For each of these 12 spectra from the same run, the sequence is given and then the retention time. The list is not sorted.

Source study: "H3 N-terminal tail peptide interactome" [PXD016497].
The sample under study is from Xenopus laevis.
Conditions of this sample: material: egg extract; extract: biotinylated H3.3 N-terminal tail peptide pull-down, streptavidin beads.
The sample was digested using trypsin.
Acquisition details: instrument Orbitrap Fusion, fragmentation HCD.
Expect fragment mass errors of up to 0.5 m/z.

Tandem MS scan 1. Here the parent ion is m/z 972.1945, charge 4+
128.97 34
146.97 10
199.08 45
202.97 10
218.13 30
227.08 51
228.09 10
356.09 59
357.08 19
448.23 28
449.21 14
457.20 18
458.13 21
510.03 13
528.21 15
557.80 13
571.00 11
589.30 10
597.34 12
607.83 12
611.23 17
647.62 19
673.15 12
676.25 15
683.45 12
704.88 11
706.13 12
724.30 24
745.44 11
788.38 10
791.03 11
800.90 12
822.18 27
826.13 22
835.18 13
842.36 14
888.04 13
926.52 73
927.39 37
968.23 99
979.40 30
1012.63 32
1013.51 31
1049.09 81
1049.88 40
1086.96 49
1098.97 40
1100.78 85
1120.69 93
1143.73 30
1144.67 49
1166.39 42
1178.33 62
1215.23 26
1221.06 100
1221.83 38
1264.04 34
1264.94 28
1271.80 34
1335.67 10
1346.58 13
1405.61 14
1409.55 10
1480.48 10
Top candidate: PEETATLSTGTEKTEDTATAPSTSADKADGMDIDTEAK (0.99)
Peak assignments: 128.97 (y1-H2O) | 146.97 (y1) | 199.08 (a2) | 218.13 (y2) | 227.08 (b2) | 356.09 (b3) | 357.08 (b3 isotope) | 448.23 (y4) | 457.20 (b4) | 528.21 (b5) | 611.23 (b6-H2O) | 647.62 (y12^2) | 676.25 (y6) | 704.88 (y13^2) | 724.30 (b7-H2O or b14^2) | 788.38 (b15^2) | 926.52 (y18^2) | 979.40 (y9) | 1012.63 (y20^2) | 1049.09 (y31^3) | 1098.97 (y22^2)
Eluted at 44.3 min

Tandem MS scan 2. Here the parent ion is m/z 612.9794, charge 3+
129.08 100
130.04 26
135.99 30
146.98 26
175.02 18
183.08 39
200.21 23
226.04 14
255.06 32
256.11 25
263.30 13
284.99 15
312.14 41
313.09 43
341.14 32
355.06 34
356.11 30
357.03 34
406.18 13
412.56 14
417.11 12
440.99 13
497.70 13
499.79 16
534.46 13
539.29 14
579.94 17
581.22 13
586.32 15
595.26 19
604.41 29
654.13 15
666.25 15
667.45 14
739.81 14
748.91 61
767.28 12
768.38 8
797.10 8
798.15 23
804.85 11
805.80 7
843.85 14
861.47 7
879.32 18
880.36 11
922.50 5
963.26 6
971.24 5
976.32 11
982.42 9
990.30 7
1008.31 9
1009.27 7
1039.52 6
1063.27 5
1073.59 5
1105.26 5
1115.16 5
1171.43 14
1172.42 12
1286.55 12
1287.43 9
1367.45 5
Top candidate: KLVPLDYEDDDKTSAK (0.99)
Peak assignments: 129.08 (y1-H2O) | 135.99 (Imm-Y) | 146.98 (y1) | 313.09 (a3) | 341.14 (b3) | 406.18 (y4) | 499.79 (y13^3) | 595.26 (b10^2) | 666.25 (b6) | 739.81 (y13-H2O^2) | 748.91 (y13^2) | 767.28 (b13^2) | 798.15 (y14^2) | 879.32 (y8) | 880.36 (y8 isotope) | 990.30 (y9-H2O) | 1008.31 (y9) | 1009.27 (y9 isotope) | 1073.59 (b9) | 1171.43 (y10) | 1172.42 (y10 isotope) | 1286.55 (y11) | 1287.43 (y11 isotope)
Eluted at 29.2 min

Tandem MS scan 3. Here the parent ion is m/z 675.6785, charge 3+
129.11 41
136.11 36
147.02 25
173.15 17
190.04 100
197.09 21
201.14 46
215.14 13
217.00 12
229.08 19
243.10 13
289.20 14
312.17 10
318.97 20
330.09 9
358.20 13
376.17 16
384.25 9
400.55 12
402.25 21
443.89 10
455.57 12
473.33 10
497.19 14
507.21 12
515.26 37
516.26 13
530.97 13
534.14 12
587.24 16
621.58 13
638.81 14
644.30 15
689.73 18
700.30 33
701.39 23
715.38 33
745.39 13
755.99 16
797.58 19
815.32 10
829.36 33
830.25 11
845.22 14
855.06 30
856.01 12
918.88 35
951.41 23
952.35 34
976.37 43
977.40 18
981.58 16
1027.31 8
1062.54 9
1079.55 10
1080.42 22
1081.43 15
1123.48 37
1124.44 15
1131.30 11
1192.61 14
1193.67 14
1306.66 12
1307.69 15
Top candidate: [+42.0106]-M[+15.9949]ELSEANLQGLTEYLKK (0.99)
Peak assignments: 129.11 (y1-H2O) | 136.11 (Imm-Y) | 147.02 (y1) | 190.04 (b1) | 318.97 (b2) | 689.73 (y12^2) | 797.58 (y14^2) | 815.32 (b7-H2O) | 918.88 (y16^2) | 951.41 (y8) | 1079.55 (y9) | 1131.30 (b10) | 1192.61 (y10) | 1306.66 (y11)
Eluted at 99.8 min

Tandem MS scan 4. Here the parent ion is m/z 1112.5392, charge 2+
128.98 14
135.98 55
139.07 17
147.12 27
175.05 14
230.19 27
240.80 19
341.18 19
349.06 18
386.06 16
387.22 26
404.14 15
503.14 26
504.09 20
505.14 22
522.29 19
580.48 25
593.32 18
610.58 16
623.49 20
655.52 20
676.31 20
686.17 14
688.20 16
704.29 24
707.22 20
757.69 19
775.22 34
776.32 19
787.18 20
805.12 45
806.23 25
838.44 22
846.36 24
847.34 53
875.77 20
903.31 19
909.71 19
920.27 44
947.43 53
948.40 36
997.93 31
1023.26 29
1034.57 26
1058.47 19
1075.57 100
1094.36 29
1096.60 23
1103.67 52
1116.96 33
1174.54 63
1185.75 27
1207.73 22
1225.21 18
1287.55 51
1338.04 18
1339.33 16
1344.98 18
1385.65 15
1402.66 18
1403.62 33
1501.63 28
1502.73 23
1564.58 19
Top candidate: QTYESNVDLVQTAANSVQEK (0.99)
Peak assignments: 128.98 (y1-H2O) | 135.98 (Imm-Y) | 147.12 (y1) | 230.19 (b2) | 386.06 (y3-H2O) | 387.22 (y3-NH3) | 404.14 (y3) | 503.14 (y4) | 505.14 (b4-NH3) | 522.29 (b4) | 704.29 (y6) | 775.22 (y7) | 776.32 (y7 isotope) | 846.36 (y8) | 920.27 (b8-NH3) | 947.43 (y9) | 948.40 (y9 isotope) | 997.93 (y18^2) | 1058.47 (y10-NH3) | 1075.57 (y10) | 1103.67 (p-H2O^2) | 1174.54 (y11) | 1287.55 (y12) | 1385.65 (y13-NH3) | 1402.66 (y13) | 1501.63 (y14)
Eluted at 64.6 min

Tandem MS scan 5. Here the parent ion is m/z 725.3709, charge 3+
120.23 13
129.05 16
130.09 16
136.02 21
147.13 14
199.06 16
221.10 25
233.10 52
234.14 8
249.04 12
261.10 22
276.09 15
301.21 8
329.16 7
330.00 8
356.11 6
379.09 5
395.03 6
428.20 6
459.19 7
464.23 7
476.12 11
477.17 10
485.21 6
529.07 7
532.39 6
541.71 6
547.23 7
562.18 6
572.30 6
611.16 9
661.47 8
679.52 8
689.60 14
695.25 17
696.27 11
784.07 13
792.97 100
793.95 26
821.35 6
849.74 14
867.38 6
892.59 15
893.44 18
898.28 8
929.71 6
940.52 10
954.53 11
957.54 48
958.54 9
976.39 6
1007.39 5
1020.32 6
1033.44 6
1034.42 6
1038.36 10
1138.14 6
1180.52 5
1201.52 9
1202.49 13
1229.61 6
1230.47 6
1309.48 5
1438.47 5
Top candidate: FLESLPEEEQQRVLAEEK (0.99)
Peak assignments: 129.05 (y1-H2O) | 147.13 (y1) | 233.10 (a2) | 261.10 (b2) | 276.09 (y2) | 476.12 (y4) | 541.71 (y9-H2O^2) | 792.97 (y13^2) | 849.74 (b14^2 or y14^2) | 893.44 (y15^2) | 954.53 (y8-H2O) | 957.54 (y16^2) | 1202.49 (b10) | 1229.61 (y10)
Eluted at 60.2 min

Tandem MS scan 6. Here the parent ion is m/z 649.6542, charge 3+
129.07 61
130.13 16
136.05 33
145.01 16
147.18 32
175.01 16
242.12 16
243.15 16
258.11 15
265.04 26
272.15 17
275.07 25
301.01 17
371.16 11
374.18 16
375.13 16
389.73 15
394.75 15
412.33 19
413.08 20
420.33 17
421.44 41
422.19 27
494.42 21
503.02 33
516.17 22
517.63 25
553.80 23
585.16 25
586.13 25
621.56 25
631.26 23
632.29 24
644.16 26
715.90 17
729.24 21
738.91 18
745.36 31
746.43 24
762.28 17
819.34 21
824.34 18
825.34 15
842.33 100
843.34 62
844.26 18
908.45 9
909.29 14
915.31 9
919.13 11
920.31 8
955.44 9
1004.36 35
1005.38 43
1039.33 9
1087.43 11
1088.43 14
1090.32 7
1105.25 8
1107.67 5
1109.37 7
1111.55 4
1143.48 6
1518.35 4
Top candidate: ATQQHYQFTPTQNIGGR (0.99)
Peak assignments: 136.05 (Imm-Y) | 145.01 (a2 or y3^2) | 175.01 (y1) | 301.01 (b3) | 421.44 (y8^2) | 503.02 (b8^2) | 516.17 (y5) | 644.16 (y6) | 729.24 (b6) | 745.36 (y7) | 824.34 (y14^2 or y8-H2O) | 842.33 (y8) | 843.34 (y8 isotope) | 1004.36 (b8) | 1087.43 (b9-H2O) | 1090.32 (y10)
Eluted at 28.9 min

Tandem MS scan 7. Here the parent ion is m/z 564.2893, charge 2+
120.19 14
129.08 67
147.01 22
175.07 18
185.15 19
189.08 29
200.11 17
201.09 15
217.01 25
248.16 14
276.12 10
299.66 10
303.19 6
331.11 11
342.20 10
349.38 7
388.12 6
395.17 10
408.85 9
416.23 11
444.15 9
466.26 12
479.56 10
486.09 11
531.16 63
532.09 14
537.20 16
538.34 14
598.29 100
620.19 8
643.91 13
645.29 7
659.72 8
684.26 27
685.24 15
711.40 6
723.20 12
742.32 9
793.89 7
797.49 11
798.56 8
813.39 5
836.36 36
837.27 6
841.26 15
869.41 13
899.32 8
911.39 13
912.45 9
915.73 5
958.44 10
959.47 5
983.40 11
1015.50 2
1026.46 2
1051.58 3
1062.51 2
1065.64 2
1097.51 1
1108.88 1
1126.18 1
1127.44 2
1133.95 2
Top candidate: SENLFAAFTK (0.99)
Peak assignments: 129.08 (y1-H2O) | 147.01 (y1) | 189.08 (a2) | 217.01 (b2) | 248.16 (y2) | 303.19 (a3) | 331.11 (b3) | 395.17 (y3) | 444.15 (b4) | 466.26 (y4) | 537.20 (y5) | 645.29 (b6-NH3) | 684.26 (y6) | 685.24 (y6 isotope) | 797.49 (y7) | 911.39 (y8) | 912.45 (y8 isotope)
Eluted at 71.2 min

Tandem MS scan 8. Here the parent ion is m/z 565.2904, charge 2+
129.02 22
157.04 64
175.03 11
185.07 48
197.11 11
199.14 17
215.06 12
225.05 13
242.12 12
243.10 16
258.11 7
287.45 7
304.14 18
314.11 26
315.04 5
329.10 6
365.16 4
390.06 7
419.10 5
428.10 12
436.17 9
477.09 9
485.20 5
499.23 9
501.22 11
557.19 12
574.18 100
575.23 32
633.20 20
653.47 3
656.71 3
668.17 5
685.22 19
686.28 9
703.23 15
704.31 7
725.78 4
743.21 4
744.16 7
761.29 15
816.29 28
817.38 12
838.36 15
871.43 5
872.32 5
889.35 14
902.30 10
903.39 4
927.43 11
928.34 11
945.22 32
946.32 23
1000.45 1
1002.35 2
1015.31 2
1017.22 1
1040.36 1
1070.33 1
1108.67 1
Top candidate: ALELEPSNEK (0.99)
Peak assignments: 129.02 (y1-H2O) | 157.04 (a2) | 185.07 (b2) | 258.11 (y2-H2O) | 287.45 (y5^2) | 314.11 (b3) | 390.06 (y3) | 477.09 (y4) | 574.18 (y5) | 575.23 (y5 isotope) | 685.22 (y6-H2O) | 686.28 (y6-H2O isotope) | 703.23 (y6) | 704.31 (y6 isotope) | 816.29 (y7) | 817.38 (y7 isotope) | 927.43 (y8-H2O) | 928.34 (y8-NH3) | 945.22 (y8) | 946.32 (y8 isotope) | 1040.36 (y9-H2O)
Eluted at 25.6 min

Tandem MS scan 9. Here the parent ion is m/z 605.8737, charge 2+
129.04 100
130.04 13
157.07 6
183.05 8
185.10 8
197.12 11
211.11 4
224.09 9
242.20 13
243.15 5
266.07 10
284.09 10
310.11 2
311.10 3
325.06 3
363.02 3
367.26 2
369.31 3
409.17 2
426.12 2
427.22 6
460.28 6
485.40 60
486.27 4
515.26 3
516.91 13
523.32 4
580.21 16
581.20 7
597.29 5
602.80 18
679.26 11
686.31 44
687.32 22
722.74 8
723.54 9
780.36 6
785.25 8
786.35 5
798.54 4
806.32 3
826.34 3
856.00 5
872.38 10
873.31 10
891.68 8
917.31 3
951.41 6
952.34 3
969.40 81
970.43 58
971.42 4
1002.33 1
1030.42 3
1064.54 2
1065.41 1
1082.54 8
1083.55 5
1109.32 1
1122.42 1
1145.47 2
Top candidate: KLPSVPESLLK (0.99)
Peak assignments: 129.04 (y1-H2O) | 224.09 (b2-H2O) | 242.20 (b2) | 311.10 (a3) | 409.17 (b4-NH3) | 426.12 (b4) | 460.28 (y4) | 485.40 (y9^2) | 686.31 (y6) | 687.32 (y6 isotope) | 785.25 (y7) | 872.38 (y8) | 969.40 (y9) | 970.43 (y9 isotope) | 1082.54 (y10) | 1083.55 (y10 isotope)
Eluted at 49.0 min

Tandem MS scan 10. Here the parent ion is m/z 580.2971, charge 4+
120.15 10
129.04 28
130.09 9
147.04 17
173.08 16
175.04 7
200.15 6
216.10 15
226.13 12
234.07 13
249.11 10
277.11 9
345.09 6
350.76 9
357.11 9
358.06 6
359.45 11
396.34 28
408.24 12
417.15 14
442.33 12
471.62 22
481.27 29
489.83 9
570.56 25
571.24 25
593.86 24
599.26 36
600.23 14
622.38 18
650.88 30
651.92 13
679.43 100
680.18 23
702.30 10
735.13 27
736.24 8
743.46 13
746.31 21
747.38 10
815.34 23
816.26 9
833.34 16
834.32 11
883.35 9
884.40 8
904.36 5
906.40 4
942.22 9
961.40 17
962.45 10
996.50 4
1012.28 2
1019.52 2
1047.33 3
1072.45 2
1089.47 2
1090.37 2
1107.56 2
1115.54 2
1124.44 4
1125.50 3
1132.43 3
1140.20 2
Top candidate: SIRLEFSQGGGPQGGGRGGSAQSK (0.99)
Peak assignments: 120.15 (Imm-F) | 129.04 (y1-H2O) | 147.04 (y1) | 173.08 (a2) | 216.10 (y2-H2O) | 234.07 (y2) | 345.09 (y3-NH3) | 357.11 (b3) | 417.15 (b7^2) | 481.27 (b8^2 or y11^2) | 571.24 (a5) | 593.86 (y13^2) | 599.26 (b5) | 600.23 (b5 isotope) | 622.38 (y14^2) | 650.88 (y15^2) | 679.43 (y16^2 or b13^2) | 743.46 (y17^2) | 746.31 (b6) | 747.38 (b6 isotope) | 815.34 (b7-H2O) | 816.26 (b7-H2O isotope) | 833.34 (b7) | 834.32 (b7 isotope) | 904.36 (y10) | 961.40 (y11 or b8) | 1072.45 (y12-NH3) | 1089.47 (y12) | 1132.43 (b11)
Eluted at 20.1 min

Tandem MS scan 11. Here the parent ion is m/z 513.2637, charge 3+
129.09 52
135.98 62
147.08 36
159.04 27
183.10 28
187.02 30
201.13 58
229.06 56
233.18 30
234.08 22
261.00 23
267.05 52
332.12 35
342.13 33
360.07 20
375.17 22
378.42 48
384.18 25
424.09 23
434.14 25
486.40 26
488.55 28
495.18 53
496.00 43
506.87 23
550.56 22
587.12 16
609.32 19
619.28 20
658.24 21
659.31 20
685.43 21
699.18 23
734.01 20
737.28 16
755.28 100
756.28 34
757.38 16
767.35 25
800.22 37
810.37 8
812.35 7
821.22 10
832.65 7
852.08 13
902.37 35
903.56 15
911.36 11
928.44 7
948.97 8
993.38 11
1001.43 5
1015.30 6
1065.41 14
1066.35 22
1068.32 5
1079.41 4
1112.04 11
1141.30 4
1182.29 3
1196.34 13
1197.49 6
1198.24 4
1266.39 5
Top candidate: IDLMYFPYYGKK (0.99)
Peak assignments: 129.09 (y1-H2O) | 135.98 (Imm-Y) | 147.08 (y1) | 201.13 (a2) | 229.06 (b2) | 332.12 (y3) | 342.13 (b3) | 378.42 (y6^2) | 495.18 (y4) | 658.24 (y5) | 755.28 (y6) | 756.28 (y6 isotope) | 902.37 (y7) | 903.56 (y7 isotope) | 1065.41 (y8)
Eluted at 74.5 min

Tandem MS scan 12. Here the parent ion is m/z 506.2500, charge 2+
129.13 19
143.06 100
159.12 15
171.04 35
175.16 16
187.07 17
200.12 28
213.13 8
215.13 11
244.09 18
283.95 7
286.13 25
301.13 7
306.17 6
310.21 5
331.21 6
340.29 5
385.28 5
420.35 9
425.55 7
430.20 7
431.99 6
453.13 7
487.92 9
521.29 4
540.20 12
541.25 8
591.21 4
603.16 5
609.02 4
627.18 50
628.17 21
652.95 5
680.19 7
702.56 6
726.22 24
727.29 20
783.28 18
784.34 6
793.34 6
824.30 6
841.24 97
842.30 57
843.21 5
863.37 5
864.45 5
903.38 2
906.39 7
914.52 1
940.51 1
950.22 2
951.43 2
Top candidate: AVDVSSFMR (0.99)
Peak assignments: 143.06 (a2) | 171.04 (b2) | 175.16 (y1) | 286.13 (b3) | 306.17 (y2) | 385.28 (b4) | 453.13 (y3) | 540.20 (y4) | 627.18 (y5) | 628.17 (y5 isotope) | 726.22 (y6) | 824.30 (y7-NH3) | 841.24 (y7) | 842.30 (y7 isotope)
Eluted at 56.1 min